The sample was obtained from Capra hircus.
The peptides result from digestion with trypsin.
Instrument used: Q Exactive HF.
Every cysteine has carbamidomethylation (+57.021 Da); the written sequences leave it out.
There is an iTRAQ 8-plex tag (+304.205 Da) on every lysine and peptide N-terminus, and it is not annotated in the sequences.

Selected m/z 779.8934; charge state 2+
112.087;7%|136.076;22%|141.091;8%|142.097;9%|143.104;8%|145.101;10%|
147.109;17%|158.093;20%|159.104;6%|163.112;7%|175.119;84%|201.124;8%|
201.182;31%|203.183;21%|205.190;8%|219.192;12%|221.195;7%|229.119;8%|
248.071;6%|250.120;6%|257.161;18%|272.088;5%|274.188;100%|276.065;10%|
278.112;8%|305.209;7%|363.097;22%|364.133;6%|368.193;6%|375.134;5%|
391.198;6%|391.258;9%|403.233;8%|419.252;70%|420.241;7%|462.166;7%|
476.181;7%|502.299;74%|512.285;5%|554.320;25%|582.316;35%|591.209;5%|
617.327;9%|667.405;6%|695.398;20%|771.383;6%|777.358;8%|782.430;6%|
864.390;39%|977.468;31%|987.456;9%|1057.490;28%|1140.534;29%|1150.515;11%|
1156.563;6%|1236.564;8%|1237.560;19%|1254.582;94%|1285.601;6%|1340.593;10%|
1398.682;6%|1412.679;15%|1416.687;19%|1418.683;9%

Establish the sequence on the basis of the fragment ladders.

The precursor is at m/z 779.8934, its charge is 2+, and its neutral mass is 1557.772 Da.

y series, C-terminal residue first, counted from water plus a proton (19.018):
y1 175.119: +156.101 = R
y2 274.188: +99.069 = V
y3 403.233: +129.045 = E
y4 502.299: +99.066 = V
y5 617.327: +115.028 = D
y6 777.358: +160.031 = C(+57.02)
y7 864.390: +87.032 = S
y8 977.468: +113.078 = L/I
y9 1140.534: +163.066 = Y
Delta (MH+ - last y): 418.25 = N with the terminal +304.21

Here is the b series, read from the N-terminus and starting from a proton (1.007):
b1 419.252: +418.245 = N with the terminal +304.21
b2 582.316: +163.064 = Y
b3 695.398: +113.082 = L/I
b4 782.430: +87.032 = S
b6 1057.490: +275.060 = perhaps C(+57.02) + D (order unknown)
b7 1156.563: +99.073 = V
b8 1285.601: +129.038 = E
Step from the last b ion to MH+ less water: 255.17 = perhaps R + V (order unknown)

matched_peptide = NYLSCDVEVR; calculated_mass = 1557.776 Da. The ladders do not distinguish L from I.

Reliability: 0.99
Fragment annotation: 112.087 is immonium R-NH3, 136.076 is immonium Y, 158.093 is y1-NH3+, 175.119 is y1+, 201.124 is int LS, 229.119 is int VE, 248.071 is int SC, 257.161 is y2-NH3+, 274.188 is y2+, 276.065 is int CD, 363.097 is int SCD, 375.134 is int CDV, 391.258 is a1+, 403.233 is y3+, 419.252 is b1+, 462.166 is int SCDV, 476.181 is int LSCD, 502.299 is y4+, 554.320 is a2+, 582.316 is b2+, 617.327 is y5+, 667.405 is a3+, 695.398 is b3+, 771.383 is parent-NH3++, 777.358 is y6+, 782.430 is b4+, 864.390 is y7+, 977.468 is y8+, 1057.490 is b6+, 1140.534 is y9+, 1156.563 is b7+, 1285.601 is b8+